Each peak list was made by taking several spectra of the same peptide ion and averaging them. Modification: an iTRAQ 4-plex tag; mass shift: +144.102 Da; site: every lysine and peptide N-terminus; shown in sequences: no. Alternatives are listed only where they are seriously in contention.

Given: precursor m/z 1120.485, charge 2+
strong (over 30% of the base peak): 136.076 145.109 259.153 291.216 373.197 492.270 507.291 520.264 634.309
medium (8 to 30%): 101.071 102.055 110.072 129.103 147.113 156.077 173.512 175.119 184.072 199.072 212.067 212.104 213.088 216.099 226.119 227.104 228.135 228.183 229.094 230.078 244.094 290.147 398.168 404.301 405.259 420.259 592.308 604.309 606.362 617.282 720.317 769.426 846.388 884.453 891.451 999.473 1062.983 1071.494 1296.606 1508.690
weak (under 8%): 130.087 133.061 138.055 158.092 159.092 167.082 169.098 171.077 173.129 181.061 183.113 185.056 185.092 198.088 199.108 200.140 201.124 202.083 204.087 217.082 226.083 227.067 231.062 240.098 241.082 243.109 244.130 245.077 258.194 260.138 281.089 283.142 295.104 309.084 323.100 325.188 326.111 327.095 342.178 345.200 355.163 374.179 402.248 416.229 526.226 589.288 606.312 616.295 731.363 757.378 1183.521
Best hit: NNFNPDIS(ph)DDDYVSEK (99%)
Chemical formula: C87[13C]6H139N22[15N]2O38P; Calculated monoisotopic mass: 2238.9562 Da; Share of listed intensity explained: 55%; Bond coverage: 13 of 15
Ion assignments:
m/z 102.055: imm E
m/z 136.076: imm Y
m/z 145.109: intact tag
m/z 185.092: int PD-CO
m/z 199.072: int SE-H2O
m/z 212.104: int NP
m/z 213.088: int PD
m/z 217.082: int SE
m/z 231.062: int DD
m/z 259.153: b1
m/z 281.089: int IS(ph)
m/z 291.216: y1
m/z 345.200: a2
m/z 373.197: b2
m/z 402.248: y2-H2O
m/z 420.259: y2
m/z 492.270: a3
m/z 507.291: y3
m/z 520.264: b3
m/z 606.312: a4
m/z 606.362: y4
m/z 616.295: b4-H2O
m/z 617.282: b4-NH3
m/z 634.309: b4
m/z 731.363: b5
m/z 769.426: y5
m/z 846.388: b6
m/z 884.453: y6
m/z 999.473: y7
m/z 1071.494: precursor-H3PO4++
m/z 1183.521: y9-H3PO4
m/z 1296.606: y10-H3PO4
m/z 1508.690: y12-H3PO4

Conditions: The sample under study is from Plasmodium falciparum. Peptides were fragmented with HCD.